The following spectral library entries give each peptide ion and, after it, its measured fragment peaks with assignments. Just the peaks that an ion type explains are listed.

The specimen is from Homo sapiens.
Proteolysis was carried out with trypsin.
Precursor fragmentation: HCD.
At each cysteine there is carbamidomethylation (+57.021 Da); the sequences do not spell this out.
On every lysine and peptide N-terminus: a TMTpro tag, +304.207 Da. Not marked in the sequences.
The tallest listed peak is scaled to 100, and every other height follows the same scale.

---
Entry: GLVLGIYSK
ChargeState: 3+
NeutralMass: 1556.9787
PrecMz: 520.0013
peaks:
  744.494: 100.0  # b5
  136.075: 89.9  # imm. Y
  574.389: 84.9  # b3
  538.352: 69.0  # y2
  475.321: 47.0  # b2
  451.321: 39.2  # y1
  701.415: 38.1  # y3
  687.472: 23.4  # b4
  447.326: 11.0  # a2
  857.579: 10.8  # b6
  362.236: 10.2  # b1
  143.118: 9.9  # int LG-CO
  546.394: 9.2  # a3
  223.107: 7.5  # int YS-CO
  305.215: 7.4  # tag ion
  829.583: 5.6  # a6
  683.405: 5.2  # y3-H2O
  171.113: 3.9  # int LG
  251.103: 3.8  # int YS
  871.518: 3.3  # y5
  659.476: 2.5  # a4
  269.680: 1.2  # y2^2
  716.498: 1.2  # a5
Posterior probability: 99%

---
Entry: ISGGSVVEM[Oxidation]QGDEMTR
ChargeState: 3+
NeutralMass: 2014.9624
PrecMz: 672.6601
peaks:
  706.407: 100.0  # b5
  805.475: 79.3  # b6
  688.395: 60.1  # b5-H2O
  418.300: 25.8  # b1
  619.374: 25.2  # b4
  1049.436: 24.8  # y9-CH4SO M+1
  1048.433: 24.5  # y9-CH4SO
  175.119: 23.9  # y1
  919.391: 22.6  # y8-CH4SO
  708.297: 20.2  # y6
  777.480: 20.1  # a6
  904.543: 17.1  # b7
  787.464: 16.3  # b6-H2O
  229.118: 15.6  # int VE
  678.412: 15.3  # a5
  536.249: 14.7  # y4
  836.351: 12.6  # y7
  1148.504: 11.3  # y10-CH4SO M+1
  1033.584: 11.3  # b8
  505.331: 10.7  # b2
  276.166: 10.4  # y2
  305.216: 9.9  # tag ion
  186.087: 9.9  # int QG
  1147.501: 9.4  # y10-CH4SO
  819.332: 9.3  # y7-NH3
  983.387: 8.7  # y8
  407.207: 8.3  # y3
  390.305: 7.8  # a1
  259.140: 7.5  # y2-NH3
Posterior probability: 99%

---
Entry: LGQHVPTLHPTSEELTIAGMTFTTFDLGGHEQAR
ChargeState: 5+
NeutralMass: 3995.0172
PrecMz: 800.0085
peaks:
  110.071: 100.0  # imm. H
  370.722: 82.8  # b4^2
  603.376: 47.0  # b3
  420.256: 39.8  # b5^2
  754.355: 39.7  # y7
  867.439: 30.1  # y8
  916.484: 29.3  # b14^2 M+1
  982.462: 25.2  # y9
  120.080: 23.2  # imm. F
  1230.578: 21.3  # y11
  1014.042: 21.2  # b16-H2O^2
  915.984: 20.5  # b14^2
  1129.527: 19.5  # y10
  839.504: 18.7  # b5
  1331.624: 17.1  # y12
  740.435: 16.3  # b4
  610.991: 15.7  # b14^3
  972.531: 13.3  # b15^2
  221.128: 11.8  # int TF-CO
  644.377: 11.4  # b9^2
  697.332: 10.5  # y6
  175.118: 10.5  # y1
  187.143: 9.7  # int TL-CO
  449.248: 8.3  # int PTLH
  640.313: 7.7  # y5
  615.793: 7.0  # y11^2
  1023.052: 6.6  # b16^2
  374.213: 6.4  # y3
  682.369: 6.3  # b16^3
  666.319: 6.2  # y12^2
  249.122: 6.2  # int TF
  215.139: 6.1  # int TL
  503.255: 6.0  # y4
  418.299: 5.9  # b1
Posterior probability: 99%

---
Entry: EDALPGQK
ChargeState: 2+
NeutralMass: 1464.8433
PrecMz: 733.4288
peaks:
  620.321: 100.0  # b3
  549.285: 85.4  # b2
  451.321: 51.9  # y1
  305.215: 34.5  # tag ion
  434.254: 24.5  # b1
  636.402: 21.9  # y3
  846.538: 17.2  # y5
  592.327: 14.5  # a3
  579.381: 12.8  # y2
  917.571: 9.7  # y6
  716.422: 9.3  # y4-NH3
  1015.536: 7.7  # b7
  1032.599: 7.0  # y7
  724.922: 5.8  # parent-NH3^2
  283.140: 5.7  # int PGQ
  406.263: 5.2  # a1
Posterior probability: 99%